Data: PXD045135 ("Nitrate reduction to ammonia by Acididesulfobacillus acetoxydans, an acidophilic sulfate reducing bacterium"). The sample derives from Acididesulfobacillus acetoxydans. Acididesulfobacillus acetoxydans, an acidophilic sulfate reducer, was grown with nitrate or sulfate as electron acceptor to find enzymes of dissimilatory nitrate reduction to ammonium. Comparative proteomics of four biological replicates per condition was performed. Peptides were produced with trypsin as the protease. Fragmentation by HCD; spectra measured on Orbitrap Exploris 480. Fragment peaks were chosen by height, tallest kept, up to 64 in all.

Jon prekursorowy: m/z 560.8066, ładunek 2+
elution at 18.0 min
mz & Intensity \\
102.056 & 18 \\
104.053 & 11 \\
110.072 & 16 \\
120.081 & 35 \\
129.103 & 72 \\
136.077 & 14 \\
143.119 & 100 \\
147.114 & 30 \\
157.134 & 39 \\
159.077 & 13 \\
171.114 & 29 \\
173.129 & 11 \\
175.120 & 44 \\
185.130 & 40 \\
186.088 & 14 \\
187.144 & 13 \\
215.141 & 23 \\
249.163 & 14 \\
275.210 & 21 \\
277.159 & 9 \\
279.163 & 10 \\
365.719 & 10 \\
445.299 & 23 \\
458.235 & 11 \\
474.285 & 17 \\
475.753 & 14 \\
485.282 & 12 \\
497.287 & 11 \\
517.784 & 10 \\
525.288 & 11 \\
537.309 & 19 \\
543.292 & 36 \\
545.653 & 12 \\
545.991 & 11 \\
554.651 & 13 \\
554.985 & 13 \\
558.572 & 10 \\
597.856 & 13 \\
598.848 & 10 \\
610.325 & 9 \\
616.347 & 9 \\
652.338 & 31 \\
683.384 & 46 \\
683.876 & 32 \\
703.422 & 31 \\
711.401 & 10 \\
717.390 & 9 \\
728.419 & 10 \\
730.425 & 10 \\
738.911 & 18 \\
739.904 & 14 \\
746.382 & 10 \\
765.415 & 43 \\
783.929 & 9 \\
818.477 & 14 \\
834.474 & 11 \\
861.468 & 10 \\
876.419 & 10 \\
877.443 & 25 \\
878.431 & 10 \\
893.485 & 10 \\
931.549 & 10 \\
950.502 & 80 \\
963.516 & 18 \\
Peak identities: 147.114 -> y1, 275.210 -> y2, 537.309 -> y4, 652.338 -> y5, 765.415 -> y6, 893.485 -> y7, 950.502 -> y8, 475.753 -> y8²⁺, 171.114 -> b2, 129.103 -> y1-H2O, 143.119 -> a2, 120.081 -> Imm-F
Top candidate: GIGQIDFDKK
Assignment confidence: 99%
Formula: C50H81N13O16 | Calculated mass: 1119.5924 Da | Backbone bonds with an ion: 7 of 9 | Protein: Ferredoxin (DEACI_1613, A0A8S0X4P3) | Protein's organism: Acididesulfobacillus acetoxydans | Measured neutral mass: 1119.599 Da | Peptide ends: one end was not made by the enzyme